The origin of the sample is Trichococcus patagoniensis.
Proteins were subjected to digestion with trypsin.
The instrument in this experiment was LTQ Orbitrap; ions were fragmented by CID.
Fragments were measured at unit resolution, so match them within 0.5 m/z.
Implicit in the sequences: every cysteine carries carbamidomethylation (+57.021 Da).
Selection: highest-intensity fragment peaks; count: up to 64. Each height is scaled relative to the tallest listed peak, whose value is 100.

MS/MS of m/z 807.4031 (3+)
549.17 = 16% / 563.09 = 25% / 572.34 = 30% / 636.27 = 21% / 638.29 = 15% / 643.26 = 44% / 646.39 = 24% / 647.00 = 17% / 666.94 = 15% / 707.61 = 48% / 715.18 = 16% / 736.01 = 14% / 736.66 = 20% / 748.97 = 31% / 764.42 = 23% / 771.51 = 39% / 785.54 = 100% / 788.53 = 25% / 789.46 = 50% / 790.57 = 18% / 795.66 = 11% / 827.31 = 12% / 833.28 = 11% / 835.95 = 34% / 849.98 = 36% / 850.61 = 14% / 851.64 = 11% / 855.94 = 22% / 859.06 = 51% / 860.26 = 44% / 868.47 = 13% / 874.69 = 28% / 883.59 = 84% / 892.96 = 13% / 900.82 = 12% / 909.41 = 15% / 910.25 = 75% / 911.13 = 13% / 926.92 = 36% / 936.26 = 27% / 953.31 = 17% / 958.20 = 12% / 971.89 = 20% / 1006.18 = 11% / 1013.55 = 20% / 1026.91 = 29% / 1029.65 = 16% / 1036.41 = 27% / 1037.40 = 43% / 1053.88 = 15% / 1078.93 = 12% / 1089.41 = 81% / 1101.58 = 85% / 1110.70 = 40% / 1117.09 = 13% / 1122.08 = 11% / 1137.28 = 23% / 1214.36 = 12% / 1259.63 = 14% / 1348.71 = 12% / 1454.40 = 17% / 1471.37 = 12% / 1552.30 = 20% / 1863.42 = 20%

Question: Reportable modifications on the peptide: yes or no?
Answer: No modification to report.

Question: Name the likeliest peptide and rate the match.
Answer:
#1 EALEELSEEVREGVTLSEAMAK | 99%

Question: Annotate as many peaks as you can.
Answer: y5 = 549.17, b11++ = 643.26, y12++ = 646.39, b6-H2O = 666.94, b12++ = 707.61, b13++ = 736.66, y7 = 748.97, y21+++ = 764.42, b14++ = 785.54, b15-H2O++ = 827.31, b15++ = 835.95, y8 = 849.98, y16++ = 868.47, b16-H2O++ = 883.59, b16++ = 892.96, b17++ = 936.26, y10 = 1006.18, b19++ = 1036.41, y19++ = 1053.88, b20++ = 1101.58, y20++ = 1110.70, b13 = 1471.37

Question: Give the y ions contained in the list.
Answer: y5, y7, y8, y10, y12, y16, y19, y20 and y21.

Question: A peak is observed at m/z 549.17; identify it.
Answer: m/z 549.17 is assigned as y5, that is, the last 5 residues (EAMAK), charge 1+.

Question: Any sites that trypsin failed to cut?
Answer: After R11; 1 in total.